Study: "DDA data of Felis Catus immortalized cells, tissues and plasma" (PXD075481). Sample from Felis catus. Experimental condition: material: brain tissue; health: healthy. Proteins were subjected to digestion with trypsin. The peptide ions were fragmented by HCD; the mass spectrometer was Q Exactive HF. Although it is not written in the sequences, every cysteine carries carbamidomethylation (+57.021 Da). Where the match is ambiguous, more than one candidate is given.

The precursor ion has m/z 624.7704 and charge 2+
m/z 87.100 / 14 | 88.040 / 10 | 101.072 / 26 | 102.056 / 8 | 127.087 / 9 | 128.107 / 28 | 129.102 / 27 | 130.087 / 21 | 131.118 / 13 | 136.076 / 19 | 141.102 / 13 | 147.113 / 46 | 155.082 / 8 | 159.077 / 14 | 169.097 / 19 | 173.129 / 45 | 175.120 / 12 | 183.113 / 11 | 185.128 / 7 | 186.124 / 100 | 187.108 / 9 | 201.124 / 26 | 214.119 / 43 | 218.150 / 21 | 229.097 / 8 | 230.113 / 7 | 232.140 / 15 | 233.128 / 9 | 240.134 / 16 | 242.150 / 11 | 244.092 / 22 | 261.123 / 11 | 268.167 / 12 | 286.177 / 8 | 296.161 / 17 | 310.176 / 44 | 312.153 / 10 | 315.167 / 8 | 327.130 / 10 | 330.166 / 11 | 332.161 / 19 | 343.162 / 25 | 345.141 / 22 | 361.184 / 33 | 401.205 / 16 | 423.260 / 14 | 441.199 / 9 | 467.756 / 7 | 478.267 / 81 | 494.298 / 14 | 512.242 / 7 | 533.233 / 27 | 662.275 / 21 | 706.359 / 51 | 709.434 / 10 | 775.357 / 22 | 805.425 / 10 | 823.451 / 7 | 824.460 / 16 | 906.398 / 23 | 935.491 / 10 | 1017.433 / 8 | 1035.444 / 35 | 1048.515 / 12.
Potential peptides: {"NVEMLEGDEGR": "90%"}
Elemental formula: C49H81N15O21S; Error: -15.2 ppm; Backbone bonds with an ion: 8 of 10; Protein match: hexokinase (HK1, A0ABI7Y7U3); Location: 831-841; Taxon: Felis catus; Order taken from the database: N1-V2, G7-D8
Assigned peaks:
m/z 175.12: y1
m/z 232.14: y2
m/z 361.18: y3
m/z 533.23: y5
m/z 662.28: y6
m/z 775.36: y7
m/z 906.40: y8
m/z 1035.44: y9
m/z 214.12: b2
m/z 343.16: b3
m/z 186.12: a2
m/z 315.17: a3
m/z 88.04: immonium D
m/z 102.06: immonium E